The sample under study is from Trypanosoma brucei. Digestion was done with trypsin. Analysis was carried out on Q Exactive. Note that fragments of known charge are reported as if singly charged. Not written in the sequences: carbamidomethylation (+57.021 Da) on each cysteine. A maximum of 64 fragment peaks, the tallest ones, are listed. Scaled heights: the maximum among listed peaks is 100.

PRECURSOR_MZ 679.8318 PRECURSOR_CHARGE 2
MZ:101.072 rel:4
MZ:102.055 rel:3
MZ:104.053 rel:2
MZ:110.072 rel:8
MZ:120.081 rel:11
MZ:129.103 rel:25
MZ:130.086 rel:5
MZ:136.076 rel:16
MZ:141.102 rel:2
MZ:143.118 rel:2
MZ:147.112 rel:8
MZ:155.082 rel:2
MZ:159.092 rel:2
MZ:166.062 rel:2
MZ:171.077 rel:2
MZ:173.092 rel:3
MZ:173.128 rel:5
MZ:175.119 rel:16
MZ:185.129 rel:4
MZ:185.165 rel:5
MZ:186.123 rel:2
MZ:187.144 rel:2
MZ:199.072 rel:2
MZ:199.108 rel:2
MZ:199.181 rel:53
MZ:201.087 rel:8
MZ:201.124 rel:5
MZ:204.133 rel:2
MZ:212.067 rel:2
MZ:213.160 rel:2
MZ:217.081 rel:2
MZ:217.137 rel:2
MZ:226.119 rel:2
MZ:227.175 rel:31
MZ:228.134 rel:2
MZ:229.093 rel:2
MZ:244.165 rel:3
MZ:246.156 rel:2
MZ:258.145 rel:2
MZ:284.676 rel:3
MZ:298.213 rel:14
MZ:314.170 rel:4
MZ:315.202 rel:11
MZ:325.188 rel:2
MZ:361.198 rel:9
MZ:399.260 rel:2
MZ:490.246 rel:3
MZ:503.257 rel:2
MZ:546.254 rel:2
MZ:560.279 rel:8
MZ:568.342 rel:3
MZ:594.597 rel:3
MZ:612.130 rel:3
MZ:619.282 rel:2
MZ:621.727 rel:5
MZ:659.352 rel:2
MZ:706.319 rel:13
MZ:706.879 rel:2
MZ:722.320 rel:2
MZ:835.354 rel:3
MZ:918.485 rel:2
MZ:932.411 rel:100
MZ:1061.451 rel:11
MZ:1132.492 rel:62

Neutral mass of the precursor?
Subtract 1.00728 from the m/z and multiply the result by 2: 1357.649 Da.

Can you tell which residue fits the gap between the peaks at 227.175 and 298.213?
The residue matching the gap of 71.038 is alanine (A), residue mass 71.037.

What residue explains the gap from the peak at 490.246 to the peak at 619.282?
Delta = 129.036; match: glutamate (E) (residue mass 129.043).

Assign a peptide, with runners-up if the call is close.
LIAEPESEEWR
Estimated probability: 99%
Competing matches: none

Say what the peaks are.
| m/z | ion |
|---|---|
| 102.055 | immonium E |
| 159.092 | immonium W |
| 173.092 | internal-AE-CO |
| 175.119 | y1 |
| 185.129 | internal-IA |
| 199.072 | internal-ES-H2O |
| 199.181 | a2 |
| 201.087 | internal-AE |
| 217.081 | internal-ES |
| 227.175 | b2 |
| 298.213 | b3 |
| 314.170 | internal-IAE |
| 361.198 | y2 |
| 490.246 | y3 |
| 619.282 | y4 |
| 706.319 | y5 |
| 835.354 | y6 |
| 932.411 | y7 |
| 1061.451 | y8 |
| 1132.492 | y9 |

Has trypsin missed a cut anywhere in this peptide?
It has none.

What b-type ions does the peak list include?
b2 and b3.